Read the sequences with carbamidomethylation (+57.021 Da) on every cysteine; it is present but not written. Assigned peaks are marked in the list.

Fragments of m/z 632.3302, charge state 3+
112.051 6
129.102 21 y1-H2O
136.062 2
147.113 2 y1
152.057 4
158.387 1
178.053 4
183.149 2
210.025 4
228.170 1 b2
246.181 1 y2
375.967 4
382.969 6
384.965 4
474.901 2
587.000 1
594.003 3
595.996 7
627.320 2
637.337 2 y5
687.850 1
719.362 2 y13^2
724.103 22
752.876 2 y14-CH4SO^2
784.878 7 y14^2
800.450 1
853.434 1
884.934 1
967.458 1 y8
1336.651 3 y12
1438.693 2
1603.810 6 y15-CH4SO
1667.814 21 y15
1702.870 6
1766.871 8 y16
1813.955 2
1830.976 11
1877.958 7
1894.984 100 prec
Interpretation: KVVMTGPSKDNTPM[+15.9949]FVK
Est. probability: 0.99
Monoisotopic mass: 1893.9692 Da; Share of listed intensity explained: 62%; Bonds covered: 9 of 16; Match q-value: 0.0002; Protein: Glyceraldehyde-3-phosphate dehydrogenase A (gapA, P0A9B4); Position in protein: 116-132; Organism: Escherichia coli

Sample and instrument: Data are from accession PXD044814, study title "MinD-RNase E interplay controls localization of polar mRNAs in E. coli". Organism: Escherichia coli. Experimental condition: strain: chi1488 (minicell-producing); material: minicells (cell poles); extract: anti-GFP pull-down of MS2-GFP-bound RNA, on-bead tryptic digest. Protease for the digest: trypsin. Mass spectrometer used: Q Exactive Plus. Fragment m/z values are singly charged equivalents where a charge could be assigned, and as recorded otherwise.